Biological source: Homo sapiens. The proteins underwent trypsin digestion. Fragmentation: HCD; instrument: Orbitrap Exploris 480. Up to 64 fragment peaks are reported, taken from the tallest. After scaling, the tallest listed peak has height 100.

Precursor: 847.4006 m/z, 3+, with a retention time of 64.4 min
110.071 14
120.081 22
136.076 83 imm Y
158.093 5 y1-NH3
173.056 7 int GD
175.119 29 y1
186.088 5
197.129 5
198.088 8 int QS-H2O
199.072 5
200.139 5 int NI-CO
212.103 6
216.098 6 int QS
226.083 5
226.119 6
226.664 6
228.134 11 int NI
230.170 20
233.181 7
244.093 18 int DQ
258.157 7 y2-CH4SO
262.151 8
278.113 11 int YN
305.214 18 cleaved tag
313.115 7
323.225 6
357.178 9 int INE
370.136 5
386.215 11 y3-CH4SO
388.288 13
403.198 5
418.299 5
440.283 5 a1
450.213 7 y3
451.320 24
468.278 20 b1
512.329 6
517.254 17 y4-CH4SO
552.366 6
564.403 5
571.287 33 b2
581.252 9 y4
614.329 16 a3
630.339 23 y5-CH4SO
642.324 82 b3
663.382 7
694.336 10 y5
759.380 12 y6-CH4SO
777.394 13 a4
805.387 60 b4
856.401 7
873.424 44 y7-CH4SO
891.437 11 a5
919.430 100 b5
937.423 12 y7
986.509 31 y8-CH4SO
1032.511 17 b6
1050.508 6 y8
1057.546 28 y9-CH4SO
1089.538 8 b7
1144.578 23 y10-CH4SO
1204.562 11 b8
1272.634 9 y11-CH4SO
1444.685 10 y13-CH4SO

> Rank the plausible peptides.
[+304.2071]-YCAYNIGDQSAINELMQM[+15.9949]R, probable or [+304.2071]-YCAYNIGDQSAINELM[+15.9949]QMR, unlikely

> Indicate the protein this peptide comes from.
Signal recognition particle subunit SRP68 (SRP68, Q9UHB9), residues 246 to 264.

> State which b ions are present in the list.
b1, b2, b3, b4, b5, b6, b7 and b8.

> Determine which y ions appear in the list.
y1, y3, y4, y5, y7 and y8.